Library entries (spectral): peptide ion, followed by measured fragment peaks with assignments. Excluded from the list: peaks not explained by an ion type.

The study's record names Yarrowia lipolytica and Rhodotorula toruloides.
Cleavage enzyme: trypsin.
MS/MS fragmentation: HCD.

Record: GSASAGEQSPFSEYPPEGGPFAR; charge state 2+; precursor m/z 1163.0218
175.118   5 [y1]
542.217   5 [b7-18]
547.302   4 [y5]
560.230   4 [b7]
604.316   10 [y6]
688.291   5 [b8]
757.305   5 [b9-18]
775.320   9 [b9]
830.413   14 [y8]
927.465   100 [y9]
1019.442   4 [b11]
1090.530   19 [y10]
1154.010   4 [precursor-18^2]
1219.576   7 [y11]
1306.606   8 [y12]
1380.550   10 [b14-18]
1398.575   12 [b14]
1550.719   41 [y14]
1637.745   18 [y15]
ID confidence: secure